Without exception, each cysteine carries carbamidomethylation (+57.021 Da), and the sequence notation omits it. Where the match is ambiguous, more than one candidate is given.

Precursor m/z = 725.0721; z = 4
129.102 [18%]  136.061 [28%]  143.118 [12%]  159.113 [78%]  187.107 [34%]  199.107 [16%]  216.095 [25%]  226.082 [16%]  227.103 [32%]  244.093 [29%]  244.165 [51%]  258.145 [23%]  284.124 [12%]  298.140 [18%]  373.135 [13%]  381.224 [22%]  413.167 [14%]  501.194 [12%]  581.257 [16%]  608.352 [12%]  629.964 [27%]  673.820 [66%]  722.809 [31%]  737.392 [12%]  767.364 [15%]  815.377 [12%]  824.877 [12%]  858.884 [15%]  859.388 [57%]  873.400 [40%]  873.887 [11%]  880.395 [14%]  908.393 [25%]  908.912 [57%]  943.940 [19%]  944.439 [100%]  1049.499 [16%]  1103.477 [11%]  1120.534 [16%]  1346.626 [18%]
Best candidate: NEEQMKLPAEGPEPEADS(+79.97)QEQVHPK
How sure: almost certain, 99%
Chemical formula: C118H186N33O48PS; Calculated mass: 2896.2586 Da; Explained intensity: 41%; Protein match: P antigen family member 1 (PAGE1, O75459); Residues: 88-112; Order not shown by the fragments: N1-E2, M5-E13, P14-Q19, Q21-V22, P24-K25
Assigned peaks: 244.165 [y2+]; 381.224 [y3+]; 608.352 [y5+]; 737.392 [y6+]; 722.809 [y12++]; 244.093 [b2+]; 373.135 [b3+]; 501.194 [b4+]; 129.102 [y1-H2O+]; 1049.499 [y9-H3PO4+]; 1120.534 [y10-H3PO4+]; 1346.626 [y12-H3PO4+]; 673.820 [y12-H3PO4++]; 815.377 [y15-H3PO4++]; 226.082 [b2-H2O+]; 216.095 [a2+]; 284.124 [EGP internal]; 298.140 [PAE internal]; 413.167 [EGPE internal]; 581.257 [PAEGPE internal]

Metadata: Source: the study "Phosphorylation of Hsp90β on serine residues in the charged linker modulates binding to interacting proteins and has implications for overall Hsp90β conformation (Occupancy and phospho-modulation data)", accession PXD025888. The biological source of the sample is Homo sapiens. Mass spectrometer used: Orbitrap Fusion.